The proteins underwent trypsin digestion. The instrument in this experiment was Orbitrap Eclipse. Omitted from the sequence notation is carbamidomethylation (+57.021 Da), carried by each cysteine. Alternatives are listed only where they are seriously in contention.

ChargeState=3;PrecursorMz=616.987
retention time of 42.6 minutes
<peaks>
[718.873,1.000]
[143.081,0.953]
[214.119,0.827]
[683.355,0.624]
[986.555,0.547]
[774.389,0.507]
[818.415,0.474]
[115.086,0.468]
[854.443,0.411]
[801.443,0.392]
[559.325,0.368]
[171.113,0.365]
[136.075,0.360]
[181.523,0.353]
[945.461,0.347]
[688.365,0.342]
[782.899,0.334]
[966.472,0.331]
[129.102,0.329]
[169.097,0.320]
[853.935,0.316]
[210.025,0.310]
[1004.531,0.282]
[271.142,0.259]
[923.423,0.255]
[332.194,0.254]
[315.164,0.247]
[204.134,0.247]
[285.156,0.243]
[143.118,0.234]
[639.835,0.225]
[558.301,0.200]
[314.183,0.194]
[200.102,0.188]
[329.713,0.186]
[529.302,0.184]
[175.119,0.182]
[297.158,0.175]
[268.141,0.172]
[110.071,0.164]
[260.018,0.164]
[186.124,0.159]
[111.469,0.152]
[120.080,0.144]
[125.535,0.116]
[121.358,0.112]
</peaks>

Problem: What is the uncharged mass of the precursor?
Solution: 1847.939 Da, from (m/z − 1.00728) × 3.

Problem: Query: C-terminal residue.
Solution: The residue is lysine (K).

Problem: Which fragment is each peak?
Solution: 204.134 y2 +GK, 332.194 y3 +Q, 559.325 y6 +GAV, 688.365 y7 +E, 801.443 y8 +L, 986.555 y10 +GK, 558.301 y11++ +E, 639.835 y12++ +Y, 683.355 y13++ +S, 718.873 y14++ +A, 782.899 y15++ +Q, 818.415 y16++ +A, 853.935 y17++ +A, 143.081 b2 +AA, 214.119 b3 +A, 285.156 b4 +A, 129.102 y1-H2O, 314.183 y3-H2O, 315.164 y3-NH3, 774.389 y15-NH3++, 115.086 a2, 186.124 a3, 143.118 int AV-CO, 171.113 int AV, 200.102 int AQ, 271.142 int AAQ, 136.075 imm. Y, 854.443 y17++ M+1

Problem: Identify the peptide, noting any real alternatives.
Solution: AAAAQASYEGKLEGAVQGK (99%)

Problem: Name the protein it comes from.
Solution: glutamate--tRNA ligase (TGME49_263870, S8F214), residues 299 to 317.

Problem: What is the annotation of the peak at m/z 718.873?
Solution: m/z 718.873 corresponds to y14++, i.e. the last 14 residues (ASYEGKLEGAVQGK), charge 2+.

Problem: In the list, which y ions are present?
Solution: y2, y3, y6, y7, y8, y10, y11, y12, y13, y14, y15, y16 and y17.